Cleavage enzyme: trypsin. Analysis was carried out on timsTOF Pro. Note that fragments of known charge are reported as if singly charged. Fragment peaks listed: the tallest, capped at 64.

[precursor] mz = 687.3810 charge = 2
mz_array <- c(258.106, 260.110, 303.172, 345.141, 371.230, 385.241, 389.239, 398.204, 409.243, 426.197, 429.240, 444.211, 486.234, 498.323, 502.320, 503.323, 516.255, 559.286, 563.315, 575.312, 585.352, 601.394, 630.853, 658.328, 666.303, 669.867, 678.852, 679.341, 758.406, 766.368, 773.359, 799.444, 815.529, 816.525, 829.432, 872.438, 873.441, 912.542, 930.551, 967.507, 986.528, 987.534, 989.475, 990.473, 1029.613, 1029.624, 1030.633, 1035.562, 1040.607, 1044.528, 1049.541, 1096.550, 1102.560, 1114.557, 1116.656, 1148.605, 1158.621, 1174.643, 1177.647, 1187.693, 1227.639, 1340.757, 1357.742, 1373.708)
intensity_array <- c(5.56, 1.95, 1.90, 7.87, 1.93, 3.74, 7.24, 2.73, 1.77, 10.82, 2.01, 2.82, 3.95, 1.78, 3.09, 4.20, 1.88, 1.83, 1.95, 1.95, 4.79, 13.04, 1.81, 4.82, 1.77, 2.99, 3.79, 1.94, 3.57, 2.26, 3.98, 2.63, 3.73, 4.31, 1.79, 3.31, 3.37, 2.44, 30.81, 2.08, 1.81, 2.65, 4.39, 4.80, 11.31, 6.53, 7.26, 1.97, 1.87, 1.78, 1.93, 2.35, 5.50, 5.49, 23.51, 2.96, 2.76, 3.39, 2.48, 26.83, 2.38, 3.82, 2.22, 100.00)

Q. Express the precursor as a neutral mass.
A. The neutral mass is 1372.747 Da, from (m/z − 1.00728) × 2.

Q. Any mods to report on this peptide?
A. Modified: yes (hydroxyisobutyrylation on K7).

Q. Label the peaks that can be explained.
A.
- b3, 258.11
- b4, 345.14
- y3-H2O, 371.23
- y3, 389.24
- b5-H2O, 426.20
- b5, 444.21
- y4, 502.32
- y10-H2O++, 585.35
- y5, 601.39
- b7, 773.36
- y6, 815.53
- b8, 872.44
- b8 iso1, 873.44
- y7-H2O, 912.54
- y7, 930.55
- b9-H2O, 967.51
- y8, 1029.62
- y8 iso1, 1030.63
- b10-H2O, 1096.55
- b10, 1114.56
- y9, 1116.66
- y10, 1187.69
- b11, 1227.64

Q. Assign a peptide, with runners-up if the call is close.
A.
* DAASVDK[hydroxyisobutyryl]VLELK	very likely, 90%

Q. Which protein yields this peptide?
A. Heterogeneous nuclear ribonucleoprotein D-like (Hnrnpdl, Q9Z130), residues 79 to 90.

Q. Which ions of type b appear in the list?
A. b3, b4, b5, b7, b8, b10 and b11.

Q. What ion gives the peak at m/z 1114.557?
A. The peak at m/z 1114.557 comes from b10, that is, the first 10 residues (DAASVDKVLE), charge 1+.